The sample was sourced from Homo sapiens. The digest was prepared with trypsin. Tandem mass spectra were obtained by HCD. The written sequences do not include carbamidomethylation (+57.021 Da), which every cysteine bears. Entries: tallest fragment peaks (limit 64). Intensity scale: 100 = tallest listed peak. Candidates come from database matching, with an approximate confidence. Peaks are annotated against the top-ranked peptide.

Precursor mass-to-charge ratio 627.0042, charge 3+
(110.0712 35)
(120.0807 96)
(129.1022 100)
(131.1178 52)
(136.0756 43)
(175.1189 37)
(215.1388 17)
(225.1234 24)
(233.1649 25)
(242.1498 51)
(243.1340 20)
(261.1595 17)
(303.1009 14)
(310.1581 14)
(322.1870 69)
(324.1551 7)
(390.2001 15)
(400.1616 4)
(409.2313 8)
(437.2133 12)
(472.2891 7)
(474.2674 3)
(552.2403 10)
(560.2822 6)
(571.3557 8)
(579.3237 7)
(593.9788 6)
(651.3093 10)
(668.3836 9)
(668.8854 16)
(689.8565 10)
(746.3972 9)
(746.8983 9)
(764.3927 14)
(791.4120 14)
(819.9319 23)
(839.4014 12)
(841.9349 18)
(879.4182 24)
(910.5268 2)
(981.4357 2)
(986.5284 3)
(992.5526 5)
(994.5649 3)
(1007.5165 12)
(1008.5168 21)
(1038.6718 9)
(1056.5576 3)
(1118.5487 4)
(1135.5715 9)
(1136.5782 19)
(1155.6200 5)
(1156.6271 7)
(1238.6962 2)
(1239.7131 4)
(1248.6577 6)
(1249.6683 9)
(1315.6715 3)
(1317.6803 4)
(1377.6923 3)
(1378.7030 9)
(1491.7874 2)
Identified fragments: 175.12 is y1 +R; 322.19 is y2 +F; 437.21 is y3 +D; 552.24 is y4 +D; 651.31 is y5 +V; 764.39 is y6 +L; 879.42 is y7 +D; 1007.52 is y8 +K; 1135.57 is y9 +Q; 1248.66 is y10 +L; 1377.69 is y11 +E; 242.15 is b2 +LQ; 1118.55 is y9-NH3; 225.12 is b2-NH3; 390.20 is FLE internal; 120.08 is imm F; 1249.67 is y10 isotope
Match: LQFLELQKDLVDDFR (very strong, 99%)
Monoisotopic mass: 1877.9887 Da
Precursor mass error: +1.1 ppm
Intensity explained: 40%
Bonds covered: 12 of 14
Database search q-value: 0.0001
Protein: RAD50-interacting protein 1 (RINT1, Q6NUQ1)
Location: 503-517
Protein's organism: Homo sapiens
Stretches of unproven order: L1-Q2, F3-L4